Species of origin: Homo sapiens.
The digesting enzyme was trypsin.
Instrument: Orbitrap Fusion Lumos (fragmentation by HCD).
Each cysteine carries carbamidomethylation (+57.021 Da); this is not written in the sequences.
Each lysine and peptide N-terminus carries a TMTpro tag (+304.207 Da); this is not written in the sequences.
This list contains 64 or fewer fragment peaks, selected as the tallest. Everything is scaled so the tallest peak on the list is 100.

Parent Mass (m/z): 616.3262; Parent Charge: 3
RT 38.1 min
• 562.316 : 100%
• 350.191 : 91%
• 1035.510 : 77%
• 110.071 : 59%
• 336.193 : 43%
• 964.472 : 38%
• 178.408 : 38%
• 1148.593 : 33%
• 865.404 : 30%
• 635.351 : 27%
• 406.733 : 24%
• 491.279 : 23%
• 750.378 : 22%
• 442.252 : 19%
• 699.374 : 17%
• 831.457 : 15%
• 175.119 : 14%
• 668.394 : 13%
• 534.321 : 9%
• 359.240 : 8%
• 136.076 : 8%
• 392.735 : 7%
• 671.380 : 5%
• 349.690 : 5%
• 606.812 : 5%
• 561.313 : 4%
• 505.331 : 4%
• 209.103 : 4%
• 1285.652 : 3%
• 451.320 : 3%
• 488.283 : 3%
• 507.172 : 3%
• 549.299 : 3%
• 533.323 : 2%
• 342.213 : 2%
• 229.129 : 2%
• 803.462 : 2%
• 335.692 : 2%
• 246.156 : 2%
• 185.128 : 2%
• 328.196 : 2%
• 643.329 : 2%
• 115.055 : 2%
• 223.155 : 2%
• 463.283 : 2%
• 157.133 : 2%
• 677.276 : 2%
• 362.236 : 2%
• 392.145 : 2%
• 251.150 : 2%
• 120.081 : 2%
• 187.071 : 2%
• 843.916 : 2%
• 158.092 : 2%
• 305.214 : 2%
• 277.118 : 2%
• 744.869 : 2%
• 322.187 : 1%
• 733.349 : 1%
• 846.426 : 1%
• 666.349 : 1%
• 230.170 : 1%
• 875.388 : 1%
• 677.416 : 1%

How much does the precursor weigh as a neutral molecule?
The value is 1845.957 Da, the product of (m/z − 1.00728) and 3.

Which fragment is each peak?
175.12: y1 +R, 246.16: y2 +A, 359.24: y3 +L, 488.28: y4 +E, 635.35: y5 +F, 750.38: y6 +D, 865.40: y7 +N[Deamidated], 964.47: y8 +V, 1035.51: y9 +A, 1148.59: y10 +L, 1285.65: y11 +H, 643.33: y11^2, 362.24: b1 +G, 491.28: b2 +E, 562.32: b3 +A, 699.37: b4 +H, 350.19: b4^2, 406.73: b5^2 +L, 442.25: b6^2 +A, 549.30: b8^2 +VN[Deamidated], 606.81: b9^2 +D, 744.87: b11^2 +FE, 158.09: y1-NH3, 229.13: y2-NH3, 342.21: y3-NH3, 733.35: y6-NH3, 463.28: a2, 534.32: a3, 671.38: a4, 157.13: int LA-CO, 185.13: int LA, 209.10: int AH, 223.16: int HL-CO, 251.15: int HL, 277.12: int FE, 322.19: int AHL, 392.15: int DFE, 507.17: int N[Deamidated]DFE, 110.07: H immonium, 120.08: F immonium, 305.21: intact tag

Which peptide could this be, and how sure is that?
#1 GEAHLAVN[Deamidated]DFELAR (0.99)